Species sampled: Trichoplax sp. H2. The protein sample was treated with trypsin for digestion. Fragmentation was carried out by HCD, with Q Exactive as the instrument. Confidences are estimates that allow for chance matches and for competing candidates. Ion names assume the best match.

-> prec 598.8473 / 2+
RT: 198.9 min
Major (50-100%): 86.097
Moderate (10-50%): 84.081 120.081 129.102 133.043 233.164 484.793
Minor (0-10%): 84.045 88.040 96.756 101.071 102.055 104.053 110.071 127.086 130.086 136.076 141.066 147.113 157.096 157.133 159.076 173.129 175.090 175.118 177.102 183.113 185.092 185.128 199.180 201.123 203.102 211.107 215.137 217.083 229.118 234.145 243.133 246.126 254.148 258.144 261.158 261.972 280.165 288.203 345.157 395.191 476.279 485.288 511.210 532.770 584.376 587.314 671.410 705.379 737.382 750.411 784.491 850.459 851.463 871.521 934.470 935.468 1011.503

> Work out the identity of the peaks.
* 84.08 = immonium K-NH3
* 86.10 = immonium L/I
* 88.04 = immonium D
* 129.10 = y1-H2O
* 130.09 = y1-NH3
* 147.11 = y1
* 157.10 = internal-PS-CO
* 185.09 = internal-PS
* 201.12 = a2
* 211.11 = b2-H2O
* 229.12 = b2
* 261.16 = y2
* 395.19 = b4-H2O
* 476.28 = y9-NH3^2+
* 484.79 = y9^2+
* 584.38 = y5
* 671.41 = y6
* 784.49 = y7
* 871.52 = y8

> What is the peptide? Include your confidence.
LDPSLSPILNK (very strong)

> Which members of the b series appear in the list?
b2.

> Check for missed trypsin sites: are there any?
No missed sites.